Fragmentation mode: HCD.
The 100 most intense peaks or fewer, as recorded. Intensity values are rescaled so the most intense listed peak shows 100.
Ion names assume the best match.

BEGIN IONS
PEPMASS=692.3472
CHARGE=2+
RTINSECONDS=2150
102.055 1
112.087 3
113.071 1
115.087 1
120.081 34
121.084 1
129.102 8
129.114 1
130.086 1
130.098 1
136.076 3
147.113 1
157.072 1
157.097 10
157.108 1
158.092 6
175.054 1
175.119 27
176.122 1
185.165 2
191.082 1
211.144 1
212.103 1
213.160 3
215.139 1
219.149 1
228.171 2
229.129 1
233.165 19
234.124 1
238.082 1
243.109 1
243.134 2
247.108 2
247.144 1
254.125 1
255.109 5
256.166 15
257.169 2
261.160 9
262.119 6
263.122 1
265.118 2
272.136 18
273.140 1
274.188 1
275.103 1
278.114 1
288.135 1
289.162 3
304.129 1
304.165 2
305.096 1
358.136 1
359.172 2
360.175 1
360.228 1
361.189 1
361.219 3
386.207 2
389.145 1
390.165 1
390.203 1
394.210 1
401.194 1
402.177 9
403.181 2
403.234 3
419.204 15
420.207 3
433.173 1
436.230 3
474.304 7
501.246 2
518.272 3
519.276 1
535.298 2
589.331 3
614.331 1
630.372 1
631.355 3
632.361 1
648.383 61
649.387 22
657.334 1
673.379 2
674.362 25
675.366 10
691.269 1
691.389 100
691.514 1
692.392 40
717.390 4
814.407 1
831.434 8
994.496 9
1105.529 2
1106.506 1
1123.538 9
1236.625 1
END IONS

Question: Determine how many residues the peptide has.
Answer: A total of 11 residues.

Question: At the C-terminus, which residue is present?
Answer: R, that is, arginine.

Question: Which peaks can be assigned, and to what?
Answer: 175.119 -> y1, 274.188 -> y2, 361.219 -> y3, 474.304 -> y4, 589.331 -> y5, 717.390 -> y6, 831.434 -> y7, 994.496 -> y8, 1123.538 -> y9, 1236.625 -> y10, 261.160 -> b2, 390.203 -> b3, 157.108 -> y1-H2O, 158.092 -> y1-NH3, 814.407 -> y7-NH3, 1105.529 -> y9-H2O, 1106.506 -> y9-NH3, 233.165 -> a2, 358.136 -> internal NQD, 102.055 -> imm E, 112.087 -> imm R-NH3, 120.081 -> imm F, 129.114 -> imm R, 136.076 -> imm Y, 121.084 -> imm F isotope, 176.122 -> y1 isotope

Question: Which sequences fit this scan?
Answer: FLEYNQDLSVR
P(correct): 0.99